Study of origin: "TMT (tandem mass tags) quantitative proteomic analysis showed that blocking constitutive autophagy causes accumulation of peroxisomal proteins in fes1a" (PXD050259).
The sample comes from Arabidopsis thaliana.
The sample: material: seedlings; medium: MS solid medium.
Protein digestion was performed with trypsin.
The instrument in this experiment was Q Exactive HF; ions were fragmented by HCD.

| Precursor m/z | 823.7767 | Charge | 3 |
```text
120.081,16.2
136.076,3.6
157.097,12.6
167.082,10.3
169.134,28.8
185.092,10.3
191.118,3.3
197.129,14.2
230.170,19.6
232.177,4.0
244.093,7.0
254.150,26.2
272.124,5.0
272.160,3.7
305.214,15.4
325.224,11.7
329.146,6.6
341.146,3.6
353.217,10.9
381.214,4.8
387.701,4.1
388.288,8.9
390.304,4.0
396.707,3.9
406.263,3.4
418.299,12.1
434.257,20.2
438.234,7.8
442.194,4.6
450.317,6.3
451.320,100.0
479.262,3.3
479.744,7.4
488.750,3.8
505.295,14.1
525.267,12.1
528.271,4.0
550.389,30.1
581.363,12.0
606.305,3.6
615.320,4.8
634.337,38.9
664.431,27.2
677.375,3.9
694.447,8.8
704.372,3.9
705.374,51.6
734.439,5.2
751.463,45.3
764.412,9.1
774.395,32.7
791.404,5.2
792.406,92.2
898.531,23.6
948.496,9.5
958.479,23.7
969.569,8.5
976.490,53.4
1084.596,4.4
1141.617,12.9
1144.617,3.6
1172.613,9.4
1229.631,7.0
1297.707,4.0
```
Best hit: (tmtpro)-EAEASPSPVGVGDAFSNVK(tmtpro)
Estimated probability: 0.99
Mods: a TMTpro tag on the N-terminus and a TMTpro tag on K19 | Theoretical neutral mass: 2468.3044 Da | Matched intensity: 85% | Measured neutral mass: 2468.308 Da | Stretches of unproven order: P6-S7, P8-V9
Fragment annotation: {"451.320": "y(1)", "792.406": "b(5)", "976.490": "b(7)", "705.374": "b(4)", "751.463": "y(4)", "634.337": "b(3)", "774.395": "b(5)-H2O", "550.389": "y(2)", "169.134": "int. PV-CO", "664.431": "y(3)", "254.150": "int. PVG", "958.479": "b(7)-H2O", "898.531": "y(5)", "434.257": "b(1)", "120.081": "immonium F", "305.214": "cleaved tag", "197.129": "int. PV", "505.295": "b(2)", "1141.617": "y(8)", "157.097": "int. VG", "525.267": "int. PVGVGD", "353.217": "int. PVGV", "167.082": "int. SP-H2O", "185.092": "int. SP", "948.496": "a(7)", "1172.613": "b(9)", "764.412": "a(5)", "969.569": "y(6)", "438.234": "int. PSPVG", "1229.631": "b(10)", "244.093": "int. GDA", "329.146": "int. GVGD", "734.439": "y(4)-NH3", "272.124": "int. AEA", "381.214": "int. PSPV", "1084.596": "y(7)", "1297.707": "y(10)", "677.375": "a(4)", "1144.617": "a(9)", "406.263": "a(1)"}